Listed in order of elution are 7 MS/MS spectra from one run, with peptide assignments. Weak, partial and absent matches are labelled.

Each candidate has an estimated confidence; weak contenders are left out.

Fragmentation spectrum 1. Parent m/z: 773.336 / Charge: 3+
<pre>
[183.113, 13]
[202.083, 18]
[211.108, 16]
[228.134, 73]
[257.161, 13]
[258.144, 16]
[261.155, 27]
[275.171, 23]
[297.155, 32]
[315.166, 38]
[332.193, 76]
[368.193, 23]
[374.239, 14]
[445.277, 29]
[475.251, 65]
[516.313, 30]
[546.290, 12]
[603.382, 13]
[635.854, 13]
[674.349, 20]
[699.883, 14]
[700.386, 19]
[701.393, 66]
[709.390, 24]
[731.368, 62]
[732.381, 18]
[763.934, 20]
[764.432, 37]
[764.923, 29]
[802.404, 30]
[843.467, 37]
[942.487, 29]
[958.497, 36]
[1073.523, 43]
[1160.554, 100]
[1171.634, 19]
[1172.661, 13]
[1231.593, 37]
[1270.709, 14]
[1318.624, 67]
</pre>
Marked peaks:
475.251 → y5
546.290 → y6 +A
674.349 → y8 +GA
731.368 → y9 +G
802.404 → y10 +A
228.134 → b3 +GGL
297.155 → GAAP internal
Interpretation: GGLDQGHYDDGSEGGAAGGAAPGSSK
Reliability: about even

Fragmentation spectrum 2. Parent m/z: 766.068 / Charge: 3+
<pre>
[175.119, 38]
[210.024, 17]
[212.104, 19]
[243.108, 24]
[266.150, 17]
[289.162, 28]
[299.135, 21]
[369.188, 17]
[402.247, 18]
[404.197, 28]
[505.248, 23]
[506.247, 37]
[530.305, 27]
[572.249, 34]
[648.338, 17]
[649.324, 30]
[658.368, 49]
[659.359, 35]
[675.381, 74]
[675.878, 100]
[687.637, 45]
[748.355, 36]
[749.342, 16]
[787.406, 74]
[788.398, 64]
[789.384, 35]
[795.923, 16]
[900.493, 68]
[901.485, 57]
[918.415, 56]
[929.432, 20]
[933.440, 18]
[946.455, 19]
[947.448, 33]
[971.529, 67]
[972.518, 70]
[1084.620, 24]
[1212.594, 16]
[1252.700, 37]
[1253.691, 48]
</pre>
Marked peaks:
175.119 → y1 +R
289.162 → y2 +N
402.247 → y3 +I
530.305 → y4 +Q
658.368 → y5 +Q
787.406 → y6 +E
900.493 → y7 +L
971.529 → y8 +A
1084.620 → y9 +L
1252.700 → y11 +PA
675.381 → y12(2+) +P
648.338 → b5
947.448 → b8 +PN(+0.98)S
1212.594 → b11 +PPA
929.432 → b8-H2O
266.150 → PPA internal
675.878 → y12(2+) 13C
Interpretation: VQKYEPN(+0.98)SPPALALEQQINR
Reliability: about even
Not ruled out: VQ(+0.98)KYEPNSPPALALEQQINR [about even]
Too few site-determining ions to place the modification firmly.

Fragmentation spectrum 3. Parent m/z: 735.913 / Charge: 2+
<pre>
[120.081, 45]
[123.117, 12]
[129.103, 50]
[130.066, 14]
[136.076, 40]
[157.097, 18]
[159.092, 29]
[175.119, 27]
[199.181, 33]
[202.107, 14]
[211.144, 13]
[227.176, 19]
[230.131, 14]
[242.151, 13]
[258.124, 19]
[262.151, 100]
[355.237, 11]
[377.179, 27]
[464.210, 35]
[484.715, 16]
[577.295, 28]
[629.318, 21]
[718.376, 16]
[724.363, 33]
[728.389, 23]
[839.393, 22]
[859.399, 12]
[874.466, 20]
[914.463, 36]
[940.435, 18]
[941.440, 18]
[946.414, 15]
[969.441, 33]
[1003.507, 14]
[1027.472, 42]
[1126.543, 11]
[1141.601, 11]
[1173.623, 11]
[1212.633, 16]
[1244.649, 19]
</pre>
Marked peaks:
175.119 → y1 +R
262.151 → y2 +S
377.179 → y3 +D
718.376 → y6 +LLN(+0.98)
874.466 → y8 +GV
1003.507 → y9 +E
1173.623 → y11 +GL
1244.649 → y12 +A
227.176 → b2 +II
355.237 → b4 +AG
199.181 → a2
242.151 → IAG internal
Interpretation: IIAGLEGVLLN(+0.98)DSR
Reliability: almost certain

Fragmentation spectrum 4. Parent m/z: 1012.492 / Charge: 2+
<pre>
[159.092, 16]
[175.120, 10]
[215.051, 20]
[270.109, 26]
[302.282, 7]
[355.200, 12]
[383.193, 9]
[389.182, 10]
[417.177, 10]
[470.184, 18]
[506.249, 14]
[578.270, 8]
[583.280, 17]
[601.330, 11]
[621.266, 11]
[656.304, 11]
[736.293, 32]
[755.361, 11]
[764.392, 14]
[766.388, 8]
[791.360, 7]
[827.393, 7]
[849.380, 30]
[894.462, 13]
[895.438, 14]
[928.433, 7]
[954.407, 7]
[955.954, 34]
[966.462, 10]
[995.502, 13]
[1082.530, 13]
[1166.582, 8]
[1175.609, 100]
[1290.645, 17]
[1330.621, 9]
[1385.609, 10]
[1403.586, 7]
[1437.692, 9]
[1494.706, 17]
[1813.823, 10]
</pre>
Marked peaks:
601.330 → y5
764.392 → y6 +Y
1175.609 → y10
1290.645 → y11 +D
1437.692 → y12 +F
1494.706 → y13 +G
1813.823 → y16 +GDF
955.954 → y17(2+) +P
383.193 → b4
849.380 → b8
928.433 → b9-H2O
355.200 → a4
270.109 → PGD internal
417.177 → PGDF internal
621.266 → PGDFGF internal
Interpretation: IPGDFGFDPSNLYSRPEL
Reliability: almost certain

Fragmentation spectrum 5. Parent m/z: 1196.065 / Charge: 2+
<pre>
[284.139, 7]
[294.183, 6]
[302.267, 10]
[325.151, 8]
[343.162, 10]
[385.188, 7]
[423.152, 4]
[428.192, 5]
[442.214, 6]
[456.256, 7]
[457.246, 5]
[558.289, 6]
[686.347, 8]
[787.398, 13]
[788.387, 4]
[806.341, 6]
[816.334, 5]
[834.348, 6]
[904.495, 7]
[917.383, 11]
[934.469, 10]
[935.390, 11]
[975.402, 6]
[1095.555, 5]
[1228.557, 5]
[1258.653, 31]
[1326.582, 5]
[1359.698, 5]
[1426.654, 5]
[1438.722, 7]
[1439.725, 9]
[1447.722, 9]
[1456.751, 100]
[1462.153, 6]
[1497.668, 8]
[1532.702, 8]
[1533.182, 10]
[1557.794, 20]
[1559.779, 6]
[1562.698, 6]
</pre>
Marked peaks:
294.183 → y2 +FK
457.246 → y3 +Y
558.289 → y4 +T
686.347 → y6 +GA
787.398 → y7 +T
934.469 → y8 +F
1258.653 → y11 +PNL
1359.698 → y12 +T
1456.751 → y13 +P
1557.794 → y14 +T
834.348 → b8
935.390 → b9 +T
1438.722 → y13-H2O
1439.725 → y13-NH3
816.334 → b8-H2O
917.383 → b9-H2O
1326.582 → b13-H2O
284.139 → PW internal
385.188 → PWT internal
423.152 → SGYD internal
Interpretation: ASGYDGPWTPTPNLFTGATYFK
Reliability: highly likely

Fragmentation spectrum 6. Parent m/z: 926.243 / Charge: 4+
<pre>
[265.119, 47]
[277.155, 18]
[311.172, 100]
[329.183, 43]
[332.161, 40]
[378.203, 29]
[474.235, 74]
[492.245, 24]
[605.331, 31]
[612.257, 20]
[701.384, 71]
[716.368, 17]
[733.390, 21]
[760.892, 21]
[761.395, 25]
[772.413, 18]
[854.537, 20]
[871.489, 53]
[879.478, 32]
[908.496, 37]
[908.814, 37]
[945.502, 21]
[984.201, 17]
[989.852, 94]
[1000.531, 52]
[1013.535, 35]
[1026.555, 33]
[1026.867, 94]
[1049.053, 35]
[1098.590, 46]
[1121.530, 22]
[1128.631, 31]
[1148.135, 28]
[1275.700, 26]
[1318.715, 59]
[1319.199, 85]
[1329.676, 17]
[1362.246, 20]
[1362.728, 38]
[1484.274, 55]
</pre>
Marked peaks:
701.384 → y7
871.489 → y9 +GL
1000.531 → y10 +E
1128.631 → y11 +K
1275.700 → y12 +F
1013.535 → y19(2+)
1049.053 → y20(2+) +A
1098.590 → y21(2+) +V
1148.135 → y22(2+) +V
1318.715 → y25(2+) +PML
879.478 → y25(3+)
908.496 → y26(3+) +S
1484.274 → y28(2+) +PF
989.852 → y28(3+)
329.183 → b3 +NLT
492.245 → b4 +Y
605.331 → b5 +L
733.390 → b6 +Q
311.172 → b3-H2O
474.235 → b4-H2O
716.368 → b6-NH3
265.119 → TY internal
277.155 → YL internal
332.161 → PFS internal
378.203 → LTY internal
Interpretation: NLTYLQPFSPMLVVAHTNDVALFKEGLPASDAIK isolated at M+2
Reliability: highly likely

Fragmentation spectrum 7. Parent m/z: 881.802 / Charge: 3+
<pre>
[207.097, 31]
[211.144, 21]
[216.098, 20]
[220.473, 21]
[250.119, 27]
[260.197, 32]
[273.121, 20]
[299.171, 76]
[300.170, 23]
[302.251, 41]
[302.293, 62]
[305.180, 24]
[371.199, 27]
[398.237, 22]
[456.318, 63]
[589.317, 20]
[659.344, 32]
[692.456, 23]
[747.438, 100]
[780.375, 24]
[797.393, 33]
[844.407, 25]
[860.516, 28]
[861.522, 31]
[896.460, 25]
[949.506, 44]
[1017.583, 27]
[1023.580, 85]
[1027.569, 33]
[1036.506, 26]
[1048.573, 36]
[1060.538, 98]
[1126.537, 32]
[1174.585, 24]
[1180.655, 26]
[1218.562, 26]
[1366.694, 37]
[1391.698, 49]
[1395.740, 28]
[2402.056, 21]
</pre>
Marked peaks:
260.197 → y2 +LK
456.318 → y4 +PV
747.438 → y7 +GSF
860.516 → y8 +L
1023.580 → y9 +Y
299.171 → b3 +AVQ
398.237 → b4 +V
659.344 → b6 +FN
861.522 → y8 13C
Interpretation: AVQVFNPDYTITNGVYLGSFPVLK isolated at M+1
Reliability: highly likely
Not ruled out: AVQVFNPDYTITN(+0.98)GVYLGSFPVLK [less likely]
The 1 Da shift has two readings: isotope or deamidation.

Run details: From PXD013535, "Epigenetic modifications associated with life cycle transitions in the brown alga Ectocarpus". Species sampled: Ectocarpus siliculosus. Proteins were cut into peptides with trypsin. These are HCD spectra acquired on Q Exactive HF-X.